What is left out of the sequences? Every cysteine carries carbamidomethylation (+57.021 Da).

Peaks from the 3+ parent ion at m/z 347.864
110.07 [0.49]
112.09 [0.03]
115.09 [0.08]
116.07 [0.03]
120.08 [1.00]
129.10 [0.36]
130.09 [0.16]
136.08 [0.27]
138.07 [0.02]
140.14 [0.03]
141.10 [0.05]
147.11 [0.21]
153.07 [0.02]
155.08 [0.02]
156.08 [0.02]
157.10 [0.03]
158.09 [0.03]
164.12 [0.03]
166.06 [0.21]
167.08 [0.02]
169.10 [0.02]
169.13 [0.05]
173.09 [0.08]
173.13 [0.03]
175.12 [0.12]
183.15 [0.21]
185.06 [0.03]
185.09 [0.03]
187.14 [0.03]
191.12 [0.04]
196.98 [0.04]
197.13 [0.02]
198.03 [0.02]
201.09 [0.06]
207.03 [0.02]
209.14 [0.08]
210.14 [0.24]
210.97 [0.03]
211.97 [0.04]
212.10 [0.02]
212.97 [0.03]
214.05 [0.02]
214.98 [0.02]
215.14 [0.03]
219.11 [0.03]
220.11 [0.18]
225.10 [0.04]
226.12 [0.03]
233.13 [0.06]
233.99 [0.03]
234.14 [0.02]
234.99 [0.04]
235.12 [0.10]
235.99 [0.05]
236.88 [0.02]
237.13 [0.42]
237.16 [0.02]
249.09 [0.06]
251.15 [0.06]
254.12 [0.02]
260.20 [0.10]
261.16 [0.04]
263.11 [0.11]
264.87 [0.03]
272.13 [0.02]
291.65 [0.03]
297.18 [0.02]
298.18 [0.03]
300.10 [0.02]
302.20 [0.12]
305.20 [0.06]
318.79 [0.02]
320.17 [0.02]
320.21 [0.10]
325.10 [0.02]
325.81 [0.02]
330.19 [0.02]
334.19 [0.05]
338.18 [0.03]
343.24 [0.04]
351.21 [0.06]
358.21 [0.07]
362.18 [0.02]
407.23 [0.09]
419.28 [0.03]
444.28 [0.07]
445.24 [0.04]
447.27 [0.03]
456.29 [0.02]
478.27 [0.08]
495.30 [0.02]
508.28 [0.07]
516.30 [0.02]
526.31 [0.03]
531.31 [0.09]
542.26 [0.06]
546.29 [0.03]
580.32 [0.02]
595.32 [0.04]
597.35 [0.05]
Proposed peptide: VHPISTM(ox)LK
Reliability: 0.50
Also possible: VHPISTM(ox)IK (0.50)
Precursor neutral mass: 1040.570 Da
What each peak is, assuming the first:
110.07: imm H
129.10: y1-H2O
130.09: y1-NH3
147.11: y1
209.14: a2
237.13: b2
260.20: y2
298.18: internal PIS
334.19: b3
343.24: y3-CH4SO
407.23: y3
419.28: a4
444.28: y4-CH4SO
447.27: b4
508.28: y4
531.31: y5-CH4SO
595.32: y5

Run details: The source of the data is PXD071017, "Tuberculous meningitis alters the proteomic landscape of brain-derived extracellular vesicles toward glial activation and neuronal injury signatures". Sample species: Oryctolagus cuniculus. Sample details: material: brain-derived extracellular vesicles. Digestion was done with trypsin. What were the spectra measured on? Orbitrap Exploris 240.